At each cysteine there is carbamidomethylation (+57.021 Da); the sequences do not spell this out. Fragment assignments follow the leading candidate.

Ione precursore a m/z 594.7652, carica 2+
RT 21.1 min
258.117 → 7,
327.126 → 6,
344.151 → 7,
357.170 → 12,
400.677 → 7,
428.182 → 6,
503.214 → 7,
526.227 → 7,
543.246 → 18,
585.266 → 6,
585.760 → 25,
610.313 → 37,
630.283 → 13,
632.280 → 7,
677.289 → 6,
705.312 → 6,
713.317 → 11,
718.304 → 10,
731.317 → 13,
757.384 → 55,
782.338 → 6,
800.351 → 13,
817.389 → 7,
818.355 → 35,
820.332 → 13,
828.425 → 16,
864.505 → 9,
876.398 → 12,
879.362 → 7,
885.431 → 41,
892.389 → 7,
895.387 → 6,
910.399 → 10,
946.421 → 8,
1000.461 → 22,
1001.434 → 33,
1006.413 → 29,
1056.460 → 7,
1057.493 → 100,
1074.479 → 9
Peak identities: 610.313 is y5; 757.384 is y6; 828.425 is y7; 885.431 is y8; 1000.461 is y9; 1057.493 is y10; 879.362 is b9; 585.760 is precursor-H2O(2+)
Ranking:
  MGDGAFSNVYK - 0.99
Elemental formula: C52H77N13O17S | Monoisotopic mass: 1187.5281 Da | Error: -10.3 ppm | Precursor neutral mass: 1187.516 Da

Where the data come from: The sample under study is from Periconia digitata. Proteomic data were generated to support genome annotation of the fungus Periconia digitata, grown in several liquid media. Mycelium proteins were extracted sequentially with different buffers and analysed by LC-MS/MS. Recorded for this sample: strain: Y3 (CNCM I-4278); material: mycelium. For digestion, trypsin was used. For these measurements the instrument was timsTOF Pro.